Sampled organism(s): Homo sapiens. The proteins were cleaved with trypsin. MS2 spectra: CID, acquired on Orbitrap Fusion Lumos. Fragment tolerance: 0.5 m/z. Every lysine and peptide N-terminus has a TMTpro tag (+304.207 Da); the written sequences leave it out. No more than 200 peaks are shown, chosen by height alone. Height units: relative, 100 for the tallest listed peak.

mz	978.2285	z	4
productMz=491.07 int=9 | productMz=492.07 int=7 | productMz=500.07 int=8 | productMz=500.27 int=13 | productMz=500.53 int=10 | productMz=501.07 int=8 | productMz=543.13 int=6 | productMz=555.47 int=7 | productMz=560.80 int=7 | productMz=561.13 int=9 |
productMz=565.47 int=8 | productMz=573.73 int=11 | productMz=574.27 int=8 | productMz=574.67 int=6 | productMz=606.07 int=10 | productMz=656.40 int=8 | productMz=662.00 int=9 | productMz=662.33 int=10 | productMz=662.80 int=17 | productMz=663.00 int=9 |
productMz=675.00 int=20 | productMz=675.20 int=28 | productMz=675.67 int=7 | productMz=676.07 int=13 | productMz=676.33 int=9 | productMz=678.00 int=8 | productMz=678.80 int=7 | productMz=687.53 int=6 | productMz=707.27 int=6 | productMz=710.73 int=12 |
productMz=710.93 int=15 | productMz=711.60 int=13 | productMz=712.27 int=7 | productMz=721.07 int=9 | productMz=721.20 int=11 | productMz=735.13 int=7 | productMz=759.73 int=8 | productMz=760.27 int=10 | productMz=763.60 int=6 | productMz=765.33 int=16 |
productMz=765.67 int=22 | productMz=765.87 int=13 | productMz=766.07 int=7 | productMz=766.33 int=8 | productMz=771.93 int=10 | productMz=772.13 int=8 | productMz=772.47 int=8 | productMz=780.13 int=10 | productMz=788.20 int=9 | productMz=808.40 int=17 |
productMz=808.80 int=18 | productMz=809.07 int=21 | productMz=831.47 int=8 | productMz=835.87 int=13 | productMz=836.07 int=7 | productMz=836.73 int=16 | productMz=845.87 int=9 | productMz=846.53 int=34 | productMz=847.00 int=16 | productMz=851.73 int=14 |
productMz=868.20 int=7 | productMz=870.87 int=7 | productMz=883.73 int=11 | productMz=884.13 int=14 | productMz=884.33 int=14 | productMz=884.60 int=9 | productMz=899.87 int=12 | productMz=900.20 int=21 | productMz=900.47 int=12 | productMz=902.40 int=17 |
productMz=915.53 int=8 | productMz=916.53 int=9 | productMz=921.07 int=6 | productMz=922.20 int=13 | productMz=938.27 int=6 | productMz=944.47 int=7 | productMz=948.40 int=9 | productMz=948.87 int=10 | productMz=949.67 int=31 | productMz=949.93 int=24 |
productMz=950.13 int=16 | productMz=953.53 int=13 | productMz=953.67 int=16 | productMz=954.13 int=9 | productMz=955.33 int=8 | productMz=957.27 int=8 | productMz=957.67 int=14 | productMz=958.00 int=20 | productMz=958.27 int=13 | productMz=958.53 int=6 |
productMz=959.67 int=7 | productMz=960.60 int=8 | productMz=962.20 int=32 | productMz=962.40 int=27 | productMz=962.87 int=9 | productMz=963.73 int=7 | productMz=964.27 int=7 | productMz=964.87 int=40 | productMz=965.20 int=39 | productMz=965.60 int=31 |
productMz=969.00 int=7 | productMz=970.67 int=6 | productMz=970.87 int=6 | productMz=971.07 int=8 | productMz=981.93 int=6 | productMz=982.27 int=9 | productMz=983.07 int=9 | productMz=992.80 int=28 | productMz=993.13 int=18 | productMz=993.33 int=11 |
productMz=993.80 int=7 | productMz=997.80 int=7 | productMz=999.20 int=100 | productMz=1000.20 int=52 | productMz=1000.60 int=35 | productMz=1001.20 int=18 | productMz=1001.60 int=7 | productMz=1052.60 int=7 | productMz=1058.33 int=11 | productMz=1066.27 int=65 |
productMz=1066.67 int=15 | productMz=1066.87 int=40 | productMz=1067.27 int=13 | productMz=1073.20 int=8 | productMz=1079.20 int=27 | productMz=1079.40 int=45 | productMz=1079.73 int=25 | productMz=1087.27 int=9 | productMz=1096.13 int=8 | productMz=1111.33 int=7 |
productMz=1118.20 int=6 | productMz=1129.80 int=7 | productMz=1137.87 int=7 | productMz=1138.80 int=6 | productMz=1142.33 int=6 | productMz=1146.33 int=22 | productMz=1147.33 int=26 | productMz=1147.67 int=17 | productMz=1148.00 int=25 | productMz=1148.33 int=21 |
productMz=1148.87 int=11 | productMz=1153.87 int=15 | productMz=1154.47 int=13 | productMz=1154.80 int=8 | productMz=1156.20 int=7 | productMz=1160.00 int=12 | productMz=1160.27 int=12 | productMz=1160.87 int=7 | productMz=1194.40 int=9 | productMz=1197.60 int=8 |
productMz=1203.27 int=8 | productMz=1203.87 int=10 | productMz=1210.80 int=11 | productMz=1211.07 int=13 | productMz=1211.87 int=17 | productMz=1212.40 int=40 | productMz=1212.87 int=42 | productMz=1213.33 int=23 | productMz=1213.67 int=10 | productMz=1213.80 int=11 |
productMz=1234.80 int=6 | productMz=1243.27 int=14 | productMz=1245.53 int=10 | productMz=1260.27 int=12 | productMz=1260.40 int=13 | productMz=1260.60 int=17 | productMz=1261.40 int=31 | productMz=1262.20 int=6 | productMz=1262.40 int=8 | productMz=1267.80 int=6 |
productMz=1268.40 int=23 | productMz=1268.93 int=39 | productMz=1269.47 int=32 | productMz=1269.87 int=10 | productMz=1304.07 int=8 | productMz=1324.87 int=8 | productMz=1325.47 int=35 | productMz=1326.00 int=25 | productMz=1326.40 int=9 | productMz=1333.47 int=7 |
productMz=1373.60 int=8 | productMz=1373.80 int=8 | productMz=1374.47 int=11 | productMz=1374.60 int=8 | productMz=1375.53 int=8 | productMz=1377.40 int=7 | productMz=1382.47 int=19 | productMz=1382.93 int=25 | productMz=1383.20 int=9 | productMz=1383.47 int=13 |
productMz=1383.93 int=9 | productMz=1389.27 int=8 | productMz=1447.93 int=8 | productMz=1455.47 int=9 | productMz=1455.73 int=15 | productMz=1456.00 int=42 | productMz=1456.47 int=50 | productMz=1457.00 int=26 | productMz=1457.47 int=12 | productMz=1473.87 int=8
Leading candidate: ADN(deam)N(deam)FNKEQQNAFYEILNM(ox)PNLNEEQR
ID confidence: 0.40
Competing matches: ADN(deam)NFNKEQQN(deam)AFYEILNM(ox)PNLNEEQR (prob. 0.15); ADN(deam)NFNKEQQ(deam)NAFYEILNM(ox)PNLNEEQR (prob. 0.05); ADN(deam)NFN(deam)KEQQNAFYEILNM(ox)PNLNEEQR (prob. 0.05)
The site of the modification is ambiguous.
Observed mass: 3908.885 Da
Fragment assignments (best match): 561.13 is y(4), 675.20 is y(5), 721.20 is b(4), 808.40 is y(13)^2, 902.40 is y(7), 999.20 is y(16)^2, 1066.87 is b(13)^2, 1212.87 is b(15)^2, 1260.60 is y(10), 1268.93 is b(16)^2, 1325.47 is b(17)^2, 1373.60 is y(11), 1382.93 is b(18)^2, 1456.47 is b(19)^2